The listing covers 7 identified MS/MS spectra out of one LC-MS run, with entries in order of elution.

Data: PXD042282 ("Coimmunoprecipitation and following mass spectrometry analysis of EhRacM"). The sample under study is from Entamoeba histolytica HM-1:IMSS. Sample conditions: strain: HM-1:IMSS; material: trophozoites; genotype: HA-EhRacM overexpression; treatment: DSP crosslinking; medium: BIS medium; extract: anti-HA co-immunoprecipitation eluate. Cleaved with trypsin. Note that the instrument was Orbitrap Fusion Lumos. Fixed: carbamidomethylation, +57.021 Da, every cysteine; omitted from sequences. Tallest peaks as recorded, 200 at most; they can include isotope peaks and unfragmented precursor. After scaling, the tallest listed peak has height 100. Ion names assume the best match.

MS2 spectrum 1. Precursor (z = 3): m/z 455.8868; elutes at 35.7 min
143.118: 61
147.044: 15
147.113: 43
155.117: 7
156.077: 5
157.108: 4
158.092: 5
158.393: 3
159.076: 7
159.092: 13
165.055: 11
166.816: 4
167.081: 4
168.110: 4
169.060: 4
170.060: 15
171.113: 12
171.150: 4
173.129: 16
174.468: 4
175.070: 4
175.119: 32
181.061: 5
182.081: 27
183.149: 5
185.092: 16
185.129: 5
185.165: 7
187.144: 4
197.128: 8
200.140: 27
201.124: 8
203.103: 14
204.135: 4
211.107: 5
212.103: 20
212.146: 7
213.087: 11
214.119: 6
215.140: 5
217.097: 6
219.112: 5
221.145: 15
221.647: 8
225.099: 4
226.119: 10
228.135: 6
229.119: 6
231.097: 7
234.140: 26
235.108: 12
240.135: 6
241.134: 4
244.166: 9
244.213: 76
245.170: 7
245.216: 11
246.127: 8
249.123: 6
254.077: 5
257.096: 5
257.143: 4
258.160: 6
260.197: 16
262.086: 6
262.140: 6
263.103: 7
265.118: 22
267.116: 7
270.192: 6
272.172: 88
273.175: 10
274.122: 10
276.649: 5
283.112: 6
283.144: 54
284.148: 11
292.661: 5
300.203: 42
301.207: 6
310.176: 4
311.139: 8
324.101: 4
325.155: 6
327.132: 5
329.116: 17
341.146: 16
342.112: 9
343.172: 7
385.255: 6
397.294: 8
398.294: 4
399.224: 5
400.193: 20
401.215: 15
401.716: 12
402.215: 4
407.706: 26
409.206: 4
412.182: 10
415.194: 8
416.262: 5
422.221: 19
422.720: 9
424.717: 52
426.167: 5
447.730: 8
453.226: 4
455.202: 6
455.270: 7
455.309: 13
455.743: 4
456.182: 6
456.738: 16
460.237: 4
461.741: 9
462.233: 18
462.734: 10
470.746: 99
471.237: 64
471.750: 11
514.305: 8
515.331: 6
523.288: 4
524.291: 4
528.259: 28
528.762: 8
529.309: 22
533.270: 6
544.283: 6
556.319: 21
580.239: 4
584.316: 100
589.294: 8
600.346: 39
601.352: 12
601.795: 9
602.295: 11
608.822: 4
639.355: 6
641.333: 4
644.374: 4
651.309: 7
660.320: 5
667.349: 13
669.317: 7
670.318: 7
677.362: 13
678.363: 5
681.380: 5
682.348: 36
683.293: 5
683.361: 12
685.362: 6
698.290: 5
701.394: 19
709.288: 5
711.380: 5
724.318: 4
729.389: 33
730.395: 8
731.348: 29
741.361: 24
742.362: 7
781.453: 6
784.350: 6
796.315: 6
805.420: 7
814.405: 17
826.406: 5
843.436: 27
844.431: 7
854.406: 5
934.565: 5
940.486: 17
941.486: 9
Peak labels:
m/z 175.119: y1 +R
m/z 272.172: y2 +P
m/z 401.215: y3 +E
m/z 529.309: y4 +K
m/z 600.346: y5 +A
m/z 729.389: y6 +E
m/z 843.436: y7 +N
m/z 422.221: y7++
m/z 940.486: y8 +P
m/z 470.746: y8++
m/z 528.259: y9++ +D
m/z 601.795: y10++ +F
m/z 311.139: b2 +YF
m/z 426.167: b3 +D
m/z 157.108: y1-H2O
m/z 158.092: y1-NH3
m/z 711.380: y6-H2O
m/z 826.406: y7-NH3
m/z 461.741: y8-H2O++
m/z 462.233: y8-NH3++
m/z 283.144: a2
m/z 327.132: int DPN
m/z 341.146: int PNE
m/z 412.182: int PNEA
m/z 669.317: int PNEAKE
m/z 273.175: y2 iso1
m/z 284.148: a2 iso1
m/z 402.215: y3 iso1
m/z 422.720: y7++ iso1
m/z 462.734: y8-NH3++ iso1
m/z 528.762: y9++ iso1
m/z 601.352: y5 iso1
m/z 602.295: y10++ iso1
m/z 730.395: y6 iso1
m/z 941.486: y8 iso1
Top candidate: YFDPNEAKEPR, 0.99
Calculated monoisotopic mass: 1364.6361 Da
Protein match: Non-canonical E2 ubiquitin-conjugating enzyme C-terminal domain-containing protein (EHI_148780, C4LT46)
Order taken from the database: none

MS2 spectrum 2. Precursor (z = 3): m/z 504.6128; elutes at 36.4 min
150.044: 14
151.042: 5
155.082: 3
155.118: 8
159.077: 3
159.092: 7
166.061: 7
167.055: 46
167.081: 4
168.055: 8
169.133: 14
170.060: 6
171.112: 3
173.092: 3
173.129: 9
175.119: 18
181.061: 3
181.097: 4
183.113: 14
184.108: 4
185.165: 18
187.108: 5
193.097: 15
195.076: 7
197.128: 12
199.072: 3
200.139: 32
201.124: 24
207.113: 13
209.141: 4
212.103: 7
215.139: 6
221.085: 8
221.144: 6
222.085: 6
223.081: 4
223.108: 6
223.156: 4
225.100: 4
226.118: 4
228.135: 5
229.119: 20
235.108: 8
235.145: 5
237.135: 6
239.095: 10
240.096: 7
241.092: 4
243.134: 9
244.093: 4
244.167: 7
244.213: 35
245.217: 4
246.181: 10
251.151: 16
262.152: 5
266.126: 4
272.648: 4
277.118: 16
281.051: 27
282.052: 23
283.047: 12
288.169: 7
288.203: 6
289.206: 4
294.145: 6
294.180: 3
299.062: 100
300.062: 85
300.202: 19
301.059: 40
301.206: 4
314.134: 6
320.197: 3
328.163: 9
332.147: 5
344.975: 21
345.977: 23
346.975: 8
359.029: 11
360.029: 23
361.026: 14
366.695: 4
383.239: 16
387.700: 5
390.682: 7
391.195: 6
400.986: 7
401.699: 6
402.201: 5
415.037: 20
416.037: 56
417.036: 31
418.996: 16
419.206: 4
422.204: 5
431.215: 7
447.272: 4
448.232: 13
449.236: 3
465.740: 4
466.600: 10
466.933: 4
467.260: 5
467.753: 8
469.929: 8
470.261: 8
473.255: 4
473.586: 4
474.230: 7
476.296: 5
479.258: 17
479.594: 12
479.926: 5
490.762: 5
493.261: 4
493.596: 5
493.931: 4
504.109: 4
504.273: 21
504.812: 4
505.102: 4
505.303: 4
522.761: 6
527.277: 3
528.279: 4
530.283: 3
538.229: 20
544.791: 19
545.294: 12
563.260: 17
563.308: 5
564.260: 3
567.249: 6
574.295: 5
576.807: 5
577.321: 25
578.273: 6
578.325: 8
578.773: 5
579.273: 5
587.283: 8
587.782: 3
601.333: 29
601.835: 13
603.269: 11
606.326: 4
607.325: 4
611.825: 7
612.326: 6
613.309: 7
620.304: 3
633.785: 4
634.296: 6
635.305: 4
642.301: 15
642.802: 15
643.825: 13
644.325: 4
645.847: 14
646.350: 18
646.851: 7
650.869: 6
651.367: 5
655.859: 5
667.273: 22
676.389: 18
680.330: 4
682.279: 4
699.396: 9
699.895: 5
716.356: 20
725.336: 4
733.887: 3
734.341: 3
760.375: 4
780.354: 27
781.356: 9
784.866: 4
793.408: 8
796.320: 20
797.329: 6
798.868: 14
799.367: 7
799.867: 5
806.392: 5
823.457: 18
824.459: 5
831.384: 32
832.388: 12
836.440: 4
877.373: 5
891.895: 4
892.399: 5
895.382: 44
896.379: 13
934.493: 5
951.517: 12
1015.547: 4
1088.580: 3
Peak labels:
m/z 246.181: y2 +VK
m/z 383.239: y3 +H
m/z 577.321: y5 +GH
m/z 676.389: y6 +V
m/z 823.457: y7 +F
m/z 951.517: y8 +Q
m/z 1088.580: y9 +H
m/z 544.791: y9++
m/z 601.333: y10++ +L
m/z 650.869: y11++ +V
m/z 699.396: y12++ +P
m/z 466.600: y12+++
m/z 212.103: b2 +NP
m/z 836.440: b7
m/z 934.493: y8-NH3
m/z 467.753: y8-NH3++
m/z 195.076: b2-NH3
m/z 294.145: b3-NH3
m/z 272.648: b5-NH3++
m/z 184.108: a2
m/z 466.933: y12+++ iso1
m/z 545.294: y9++ iso1
m/z 578.325: y5 iso1
m/z 601.835: y10++ iso1
m/z 651.367: y11++ iso1
m/z 699.895: y12++ iso1
m/z 824.459: y7 iso1
Top candidate: NPVLHQFVGHHVK, 0.90
Calculated monoisotopic mass: 1510.8157 Da
Protein match: 60S ribosomal protein L18a (EHI_035600, C4LXZ0)
Order taken from the database: G9-H10, V12-K13

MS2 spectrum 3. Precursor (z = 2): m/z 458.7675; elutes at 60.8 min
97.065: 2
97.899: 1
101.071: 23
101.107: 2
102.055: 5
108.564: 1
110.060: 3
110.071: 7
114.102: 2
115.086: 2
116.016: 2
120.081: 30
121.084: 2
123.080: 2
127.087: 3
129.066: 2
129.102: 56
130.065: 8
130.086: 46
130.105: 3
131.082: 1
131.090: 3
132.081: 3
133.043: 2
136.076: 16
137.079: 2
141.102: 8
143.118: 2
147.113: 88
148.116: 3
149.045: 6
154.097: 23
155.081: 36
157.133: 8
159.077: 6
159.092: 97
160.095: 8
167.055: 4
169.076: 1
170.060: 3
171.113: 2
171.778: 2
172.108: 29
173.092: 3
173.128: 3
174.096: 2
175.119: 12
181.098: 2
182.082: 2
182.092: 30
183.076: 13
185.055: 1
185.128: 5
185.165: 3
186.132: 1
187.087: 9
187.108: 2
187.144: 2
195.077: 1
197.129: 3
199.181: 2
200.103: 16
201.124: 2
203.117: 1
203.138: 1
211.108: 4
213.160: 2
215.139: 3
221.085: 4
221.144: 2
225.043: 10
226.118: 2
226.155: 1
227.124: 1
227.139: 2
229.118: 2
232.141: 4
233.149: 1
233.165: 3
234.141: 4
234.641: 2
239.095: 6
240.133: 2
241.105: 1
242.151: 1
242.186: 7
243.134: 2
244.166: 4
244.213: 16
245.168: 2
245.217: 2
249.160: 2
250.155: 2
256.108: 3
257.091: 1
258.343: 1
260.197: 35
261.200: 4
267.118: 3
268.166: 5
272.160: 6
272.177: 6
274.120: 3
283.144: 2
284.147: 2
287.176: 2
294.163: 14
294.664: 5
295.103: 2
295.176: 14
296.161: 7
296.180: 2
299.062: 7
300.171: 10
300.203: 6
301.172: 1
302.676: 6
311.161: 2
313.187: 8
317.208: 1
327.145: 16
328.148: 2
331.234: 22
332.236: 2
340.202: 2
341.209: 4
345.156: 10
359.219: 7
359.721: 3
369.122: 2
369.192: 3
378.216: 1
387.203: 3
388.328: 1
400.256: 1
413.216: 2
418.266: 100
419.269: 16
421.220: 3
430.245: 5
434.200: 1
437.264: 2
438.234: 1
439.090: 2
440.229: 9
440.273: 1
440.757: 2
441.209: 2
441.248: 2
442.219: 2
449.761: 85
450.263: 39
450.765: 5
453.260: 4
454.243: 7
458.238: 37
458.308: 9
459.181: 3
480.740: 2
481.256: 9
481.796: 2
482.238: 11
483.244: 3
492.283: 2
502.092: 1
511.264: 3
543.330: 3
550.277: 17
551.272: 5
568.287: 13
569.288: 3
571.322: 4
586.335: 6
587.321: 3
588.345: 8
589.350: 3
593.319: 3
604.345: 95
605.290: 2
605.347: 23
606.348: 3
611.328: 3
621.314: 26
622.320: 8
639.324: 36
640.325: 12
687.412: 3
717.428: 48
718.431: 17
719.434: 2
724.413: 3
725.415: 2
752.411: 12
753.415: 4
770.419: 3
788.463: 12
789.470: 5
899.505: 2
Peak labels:
m/z 147.113: y1 +K
m/z 260.197: y2 +L
m/z 331.234: y3 +A
m/z 418.266: y4 +S
m/z 604.345: y5 +W
m/z 302.676: y5++
m/z 717.428: y6 +L
m/z 359.219: y6++
m/z 788.463: y7 +A
m/z 200.103: b2 +QA
m/z 313.187: b3 +L
m/z 770.419: b7
m/z 129.102: y1-H2O
m/z 130.086: y1-NH3
m/z 242.186: y2-H2O
m/z 400.256: y4-H2O
m/z 201.124: y4-NH3++
m/z 586.335: y5-H2O
m/z 587.321: y5-NH3
m/z 294.163: y5-NH3++
m/z 182.092: b2-H2O
m/z 183.076: b2-NH3
m/z 295.176: b3-H2O
m/z 296.161: b3-NH3
m/z 481.256: b4-H2O
m/z 482.238: b4-NH3
m/z 568.287: b5-H2O
m/z 639.324: b6-H2O
m/z 752.411: b7-H2O
m/z 101.071: a1
m/z 172.108: a2
m/z 449.761: precursor-H2O++
m/z 131.082: int SA-CO
m/z 157.133: int AL-CO
m/z 159.077: int SA
m/z 185.128: int AL
m/z 256.108: int WS-H2O
m/z 272.160: int SAL
m/z 272.177: int LW-CO
m/z 274.120: int WS
m/z 300.171: int LW
m/z 327.145: int WSA-H2O
m/z 345.156: int WSA
m/z 369.192: int LWS-H2O
m/z 387.203: int LWS
m/z 458.238: int ALWS
m/z 101.107: immonium K
m/z 159.092: immonium W
m/z 130.105: y1-H2O iso1
m/z 131.090: y1-NH3 iso1
m/z 148.116: y1 iso1
m/z 160.095: immonium W iso1
m/z 186.132: int AL iso1
m/z 261.200: y2 iso1
m/z 294.664: y5-NH3++ iso1
m/z 296.180: b3-H2O iso1
m/z 301.172: int LW iso1
m/z 328.148: int WSA-H2O iso1
m/z 332.236: y3 iso1
m/z 359.721: y6++ iso1
m/z 419.269: y4 iso1
m/z 450.263: precursor-H2O++ iso1
m/z 450.765: precursor-H2O++ iso2
m/z 483.244: b4-NH3 iso1
m/z 569.288: b5-H2O iso1
m/z 605.347: y5 iso1
m/z 606.348: y5 iso2
m/z 640.325: b6-H2O iso1
m/z 718.431: y6 iso1
m/z 719.434: y6 iso2
m/z 753.415: b7-H2O iso1
m/z 789.470: y7 iso1
Top candidate: QALWSALK, 0.99
Calculated monoisotopic mass: 915.5178 Da
Protein match: dihydropyrimidinase (EHI_024420, C4M0I4)
Order taken from the database: none

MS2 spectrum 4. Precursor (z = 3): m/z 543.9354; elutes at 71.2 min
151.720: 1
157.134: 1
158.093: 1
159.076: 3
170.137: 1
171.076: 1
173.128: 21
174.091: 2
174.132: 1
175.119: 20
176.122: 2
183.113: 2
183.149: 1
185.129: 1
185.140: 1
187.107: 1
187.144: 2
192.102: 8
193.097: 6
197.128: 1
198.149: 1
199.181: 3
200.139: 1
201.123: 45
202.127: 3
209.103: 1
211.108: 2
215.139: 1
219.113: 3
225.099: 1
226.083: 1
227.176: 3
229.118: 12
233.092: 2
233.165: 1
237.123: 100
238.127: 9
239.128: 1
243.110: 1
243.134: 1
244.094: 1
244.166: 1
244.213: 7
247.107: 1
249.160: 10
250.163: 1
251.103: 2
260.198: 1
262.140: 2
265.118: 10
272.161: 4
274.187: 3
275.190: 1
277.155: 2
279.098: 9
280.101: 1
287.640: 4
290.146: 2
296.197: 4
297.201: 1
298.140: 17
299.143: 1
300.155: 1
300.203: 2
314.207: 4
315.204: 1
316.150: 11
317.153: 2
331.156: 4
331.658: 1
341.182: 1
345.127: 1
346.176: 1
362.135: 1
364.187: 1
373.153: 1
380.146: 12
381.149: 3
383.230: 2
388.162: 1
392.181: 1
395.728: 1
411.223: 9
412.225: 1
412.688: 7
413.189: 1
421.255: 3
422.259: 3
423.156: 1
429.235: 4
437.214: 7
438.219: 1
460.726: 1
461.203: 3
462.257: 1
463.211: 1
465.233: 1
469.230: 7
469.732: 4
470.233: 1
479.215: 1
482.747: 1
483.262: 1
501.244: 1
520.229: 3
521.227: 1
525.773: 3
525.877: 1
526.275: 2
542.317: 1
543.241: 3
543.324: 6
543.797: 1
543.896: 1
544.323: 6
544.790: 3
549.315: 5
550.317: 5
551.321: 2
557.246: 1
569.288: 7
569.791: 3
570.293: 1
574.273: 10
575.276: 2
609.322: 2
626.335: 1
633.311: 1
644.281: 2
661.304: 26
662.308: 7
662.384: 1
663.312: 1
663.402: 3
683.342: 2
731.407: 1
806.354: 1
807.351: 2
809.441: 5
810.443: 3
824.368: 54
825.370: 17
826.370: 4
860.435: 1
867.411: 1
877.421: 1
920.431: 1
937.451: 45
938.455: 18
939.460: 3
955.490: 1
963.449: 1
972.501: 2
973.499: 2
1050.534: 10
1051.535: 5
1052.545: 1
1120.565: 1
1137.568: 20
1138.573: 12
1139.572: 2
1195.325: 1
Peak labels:
m/z 175.119: y1 +R
m/z 290.146: y2 +D
m/z 437.214: y3 +F
m/z 219.113: y3++
m/z 574.273: y4 +H
m/z 287.640: y4++
m/z 661.304: y5 +S
m/z 331.156: y5++
m/z 824.368: y6 +Y
m/z 412.688: y6++
m/z 937.451: y7 +I
m/z 469.230: y7++
m/z 1050.534: y8 +I
m/z 525.773: y8++
m/z 1137.568: y9 +S
m/z 569.288: y9++
m/z 683.342: y11++ +DI
m/z 265.118: b2 +TY
m/z 380.146: b3 +D
m/z 158.093: y1-NH3
m/z 557.246: y4-NH3
m/z 644.281: y5-NH3
m/z 806.354: y6-H2O
m/z 920.431: y7-NH3
m/z 247.107: b2-H2O
m/z 362.135: b3-H2O
m/z 237.123: a2
m/z 173.128: int IS-CO
m/z 183.113: int IS-H2O
m/z 199.181: int II-CO
m/z 201.123: int IS
m/z 225.099: int SH
m/z 227.176: int II
m/z 229.118: int DI
m/z 233.092: int YS-H2O
m/z 249.160: int IY-CO
m/z 251.103: int YS
m/z 277.155: int IY
m/z 279.098: int YD
m/z 296.197: int ISI-H2O
m/z 298.140: int DIS-H2O
m/z 314.207: int ISI
m/z 316.150: int DIS
m/z 346.176: int IYS-H2O
m/z 364.187: int IYS
m/z 388.162: int YSH
m/z 392.181: int YDI
m/z 429.235: int DISI
m/z 479.215: int YDIS
m/z 501.244: int IYSH
m/z 174.132: int IS-CO iso1
m/z 176.122: y1 iso1
m/z 202.127: int IS iso1
m/z 238.127: a2 iso1
m/z 239.128: a2 iso2
m/z 250.163: int IY-CO iso1
m/z 280.101: int YD iso1
m/z 297.201: int ISI-H2O iso1
m/z 299.143: int DIS-H2O iso1
m/z 317.153: int DIS iso1
m/z 331.658: y5++ iso1
m/z 381.149: b3 iso1
m/z 413.189: y6++ iso1
m/z 438.219: y3 iso1
m/z 469.732: y7++ iso1
m/z 470.233: y7++ iso2
m/z 526.275: y8++ iso1
m/z 569.791: y9++ iso1
m/z 570.293: y9++ iso2
m/z 575.276: y4 iso1
m/z 662.308: y5 iso1
m/z 663.312: y5 iso2
m/z 825.370: y6 iso1
m/z 826.370: y6 iso2
m/z 938.455: y7 iso1
m/z 939.460: y7 iso2
m/z 1051.535: y8 iso1
m/z 1052.545: y8 iso2
m/z 1138.573: y9 iso1
m/z 1139.572: y9 iso2
Top candidate: TYDISIIYSHFDR, 0.99
Calculated monoisotopic mass: 1628.7835 Da
Protein match: Autophagocytosis protein, putative (EHI_194330, C4LZU7)
Order taken from the database: T1-Y2

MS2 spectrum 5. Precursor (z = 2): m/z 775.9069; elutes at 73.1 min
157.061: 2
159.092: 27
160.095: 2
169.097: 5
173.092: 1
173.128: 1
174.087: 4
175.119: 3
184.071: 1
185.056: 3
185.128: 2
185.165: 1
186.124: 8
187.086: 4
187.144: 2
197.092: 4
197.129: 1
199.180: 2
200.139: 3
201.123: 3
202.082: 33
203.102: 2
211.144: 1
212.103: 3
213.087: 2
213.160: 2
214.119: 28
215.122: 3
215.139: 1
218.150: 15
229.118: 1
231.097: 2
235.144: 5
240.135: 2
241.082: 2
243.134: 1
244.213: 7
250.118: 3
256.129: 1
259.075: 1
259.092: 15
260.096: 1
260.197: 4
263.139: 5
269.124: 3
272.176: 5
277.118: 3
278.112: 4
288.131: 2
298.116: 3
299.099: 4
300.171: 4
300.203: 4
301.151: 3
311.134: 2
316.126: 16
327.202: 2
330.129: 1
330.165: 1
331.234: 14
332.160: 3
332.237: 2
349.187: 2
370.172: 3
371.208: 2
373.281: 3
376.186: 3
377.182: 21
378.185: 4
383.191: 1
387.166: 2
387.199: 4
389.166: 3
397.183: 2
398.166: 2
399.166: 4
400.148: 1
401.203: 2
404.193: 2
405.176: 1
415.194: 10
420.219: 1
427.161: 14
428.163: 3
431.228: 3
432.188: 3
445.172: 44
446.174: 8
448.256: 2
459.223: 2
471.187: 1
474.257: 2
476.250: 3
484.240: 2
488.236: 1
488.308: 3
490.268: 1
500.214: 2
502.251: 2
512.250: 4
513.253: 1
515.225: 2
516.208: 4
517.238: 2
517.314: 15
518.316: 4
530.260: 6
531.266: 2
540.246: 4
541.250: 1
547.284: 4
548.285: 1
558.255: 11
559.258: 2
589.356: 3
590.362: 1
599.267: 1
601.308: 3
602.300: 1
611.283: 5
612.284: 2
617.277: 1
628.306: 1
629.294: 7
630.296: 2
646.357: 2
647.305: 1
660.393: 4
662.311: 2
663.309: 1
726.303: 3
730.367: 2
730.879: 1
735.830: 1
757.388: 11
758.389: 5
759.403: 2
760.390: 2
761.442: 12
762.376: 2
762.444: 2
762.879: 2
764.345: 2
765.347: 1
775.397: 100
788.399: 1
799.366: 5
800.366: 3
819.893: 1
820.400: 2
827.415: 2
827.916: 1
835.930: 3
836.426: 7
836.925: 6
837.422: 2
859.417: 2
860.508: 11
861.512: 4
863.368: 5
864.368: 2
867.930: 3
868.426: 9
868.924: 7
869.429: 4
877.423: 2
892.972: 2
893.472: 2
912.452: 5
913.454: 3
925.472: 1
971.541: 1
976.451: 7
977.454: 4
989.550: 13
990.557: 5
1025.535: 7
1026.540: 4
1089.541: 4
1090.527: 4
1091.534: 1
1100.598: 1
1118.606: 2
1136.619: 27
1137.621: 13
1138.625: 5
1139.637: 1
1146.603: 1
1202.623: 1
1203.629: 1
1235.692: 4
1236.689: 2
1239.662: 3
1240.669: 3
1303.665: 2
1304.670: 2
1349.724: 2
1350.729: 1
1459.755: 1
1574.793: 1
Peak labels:
m/z 260.197: y2 +IK
m/z 373.281: y3 +I
m/z 488.308: y4 +D
m/z 589.356: y5 +T
m/z 660.393: y6 +A
m/z 761.442: y7 +T
m/z 860.508: y8 +V
m/z 989.550: y9 +E
m/z 1136.619: y10 +F
m/z 1235.692: y11 +V
m/z 1349.724: y12 +N
m/z 202.082: b2 +NS
m/z 316.126: b3 +N
m/z 415.194: b4 +V
m/z 971.541: y9-H2O
m/z 1118.606: y10-H2O
m/z 184.071: b2-H2O
m/z 185.056: b2-NH3
m/z 298.116: b3-H2O
m/z 299.099: b3-NH3
m/z 397.183: b4-H2O
m/z 398.166: b4-NH3
m/z 174.087: a2
m/z 288.131: a3
m/z 387.199: a4
m/z 301.151: int SNV
m/z 330.165: int EVT
m/z 376.186: int VFE
m/z 389.166: int TATD
m/z 401.203: int EVTA
m/z 590.362: y5 iso1
m/z 762.444: y7 iso1
m/z 861.512: y8 iso1
m/z 990.557: y9 iso1
m/z 1137.621: y10 iso1
m/z 1138.625: y10 iso2
m/z 1139.637: y10 iso3
m/z 1236.689: y11 iso1
m/z 1350.729: y12 iso1
Top candidate: NSNVFEVTATDIIK, 0.99
Calculated monoisotopic mass: 1549.7988 Da
Protein match: Rhodanese domain-containing protein (EHI_181530, C4M8R5)
Order taken from the database: N1-S2, I13-K14
Likely also present: VNYVLPNGYTIILHDTM[Oxidation]TSR, charge 3, m/z 775.06; its peaks: y1 175.119, b2 214.119, b3 377.182, b4 476.250, y5 611.283, y7 863.368, y8 976.451, y9 1089.541, y10 1202.623, y11 1303.665

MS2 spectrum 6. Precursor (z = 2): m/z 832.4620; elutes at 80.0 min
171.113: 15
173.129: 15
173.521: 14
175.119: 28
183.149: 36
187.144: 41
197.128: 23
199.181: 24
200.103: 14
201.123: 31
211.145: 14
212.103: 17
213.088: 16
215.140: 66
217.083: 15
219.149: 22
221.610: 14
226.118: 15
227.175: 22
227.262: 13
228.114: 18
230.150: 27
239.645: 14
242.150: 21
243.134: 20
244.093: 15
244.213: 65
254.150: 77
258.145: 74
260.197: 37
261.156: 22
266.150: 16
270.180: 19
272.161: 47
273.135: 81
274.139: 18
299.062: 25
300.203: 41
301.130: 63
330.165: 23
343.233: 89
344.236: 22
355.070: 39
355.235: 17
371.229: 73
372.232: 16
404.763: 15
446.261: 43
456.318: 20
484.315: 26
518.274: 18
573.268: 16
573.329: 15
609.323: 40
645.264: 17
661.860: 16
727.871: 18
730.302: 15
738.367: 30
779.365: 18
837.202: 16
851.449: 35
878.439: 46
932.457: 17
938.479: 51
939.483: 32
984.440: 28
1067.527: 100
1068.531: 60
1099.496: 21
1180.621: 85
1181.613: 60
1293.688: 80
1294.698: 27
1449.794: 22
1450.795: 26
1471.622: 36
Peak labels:
m/z 260.197: y2 +LK
m/z 446.261: y4 +AD
m/z 609.323: y5 +Y
m/z 738.367: y6 +E
m/z 851.449: y7 +I
m/z 938.479: y8 +S
m/z 1067.527: y9 +E
m/z 1180.621: y10 +L
m/z 1293.688: y11 +L
m/z 1449.794: y13 +GV
m/z 215.140: b2 +IT
m/z 272.161: b3 +G
m/z 371.229: b4 +V
m/z 484.315: b5 +L
m/z 197.128: b2-H2O
m/z 254.150: b3-H2O
m/z 187.144: a2
m/z 343.233: a4
m/z 456.318: a5
m/z 258.145: int TGV
m/z 270.180: int GVL
m/z 330.165: int LES
m/z 344.236: a4 iso1
m/z 372.232: b4 iso1
m/z 939.483: y8 iso1
m/z 1068.531: y9 iso1
m/z 1294.698: y11 iso1
m/z 1450.795: y13 iso1
Top candidate: ITGVLLESIEYADLK, 0.99
Calculated monoisotopic mass: 1662.9080 Da
Protein match: Polyadenylate-binding protein, putative (EHI_033250, C4M6Y2)
Order taken from the database: I1-T2, A12-D13, L14-K15

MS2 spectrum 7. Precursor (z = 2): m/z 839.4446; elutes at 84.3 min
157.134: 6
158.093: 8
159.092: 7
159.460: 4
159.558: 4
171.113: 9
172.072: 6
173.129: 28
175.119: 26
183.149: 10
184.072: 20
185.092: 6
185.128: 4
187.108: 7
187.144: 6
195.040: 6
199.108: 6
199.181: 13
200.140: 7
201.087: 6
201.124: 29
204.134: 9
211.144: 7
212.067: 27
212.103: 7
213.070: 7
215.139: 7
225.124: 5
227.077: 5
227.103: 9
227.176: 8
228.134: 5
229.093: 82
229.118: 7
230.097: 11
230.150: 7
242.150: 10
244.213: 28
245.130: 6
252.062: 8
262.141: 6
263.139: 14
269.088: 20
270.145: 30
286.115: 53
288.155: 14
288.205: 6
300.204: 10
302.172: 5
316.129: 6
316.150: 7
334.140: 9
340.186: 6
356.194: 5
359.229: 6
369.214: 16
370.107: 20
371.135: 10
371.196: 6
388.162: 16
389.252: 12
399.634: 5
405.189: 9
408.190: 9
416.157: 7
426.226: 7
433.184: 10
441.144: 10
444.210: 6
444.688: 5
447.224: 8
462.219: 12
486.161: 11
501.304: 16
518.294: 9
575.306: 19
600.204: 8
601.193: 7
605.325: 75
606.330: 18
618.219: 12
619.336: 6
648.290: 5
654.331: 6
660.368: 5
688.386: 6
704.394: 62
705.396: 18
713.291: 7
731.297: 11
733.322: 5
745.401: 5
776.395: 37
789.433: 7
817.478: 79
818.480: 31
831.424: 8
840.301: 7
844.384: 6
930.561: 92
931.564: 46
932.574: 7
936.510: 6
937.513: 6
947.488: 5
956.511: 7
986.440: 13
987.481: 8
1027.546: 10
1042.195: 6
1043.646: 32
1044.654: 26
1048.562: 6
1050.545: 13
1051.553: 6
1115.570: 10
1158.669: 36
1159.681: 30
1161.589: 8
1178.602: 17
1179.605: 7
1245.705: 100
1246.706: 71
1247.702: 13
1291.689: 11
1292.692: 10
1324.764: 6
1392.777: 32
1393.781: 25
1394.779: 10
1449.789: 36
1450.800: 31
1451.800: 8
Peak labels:
m/z 175.119: y1 +R
m/z 288.205: y2 +L
m/z 389.252: y3 +T
m/z 518.294: y4 +E
m/z 605.325: y5 +S
m/z 704.394: y6 +V
m/z 817.478: y7 +L
m/z 930.561: y8 +L
m/z 1043.646: y9 +I
m/z 1158.669: y10 +D
m/z 1245.705: y11 +S
m/z 1392.777: y12 +F
m/z 1449.789: y13 +G
m/z 229.093: b2 +NN
m/z 286.115: b3 +G
m/z 433.184: b4 +F
m/z 158.093: y1-NH3
m/z 212.067: b2-NH3
m/z 269.088: b3-NH3
m/z 416.157: b4-NH3
m/z 618.219: b6-NH3
m/z 731.297: b7-NH3
m/z 844.384: b8-NH3
m/z 405.189: a4
m/z 172.072: int NG
m/z 187.108: int VS
m/z 187.144: int TL-CO
m/z 199.181: int IL-CO
m/z 201.124: int DI-CO
m/z 215.139: int TL
m/z 227.176: int IL
m/z 229.118: int DI
m/z 316.150: int SDI
m/z 213.070: b2-NH3 iso1
m/z 230.097: b2 iso1
m/z 606.330: y5 iso1
m/z 705.396: y6 iso1
m/z 818.480: y7 iso1
m/z 931.564: y8 iso1
m/z 932.574: y8 iso2
m/z 1044.654: y9 iso1
m/z 1159.681: y10 iso1
m/z 1246.706: y11 iso1
m/z 1247.702: y11 iso2
m/z 1393.781: y12 iso1
m/z 1394.779: y12 iso2
m/z 1450.800: y13 iso1
m/z 1451.800: y13 iso2
Top candidate: NNGFSDILLVSETLR, 0.99
Calculated monoisotopic mass: 1676.8733 Da
Protein match: AP-5 complex subunit zeta-1 C-terminal TPR domain-containing protein (EHI_178870, C4LUV1)
Order taken from the database: none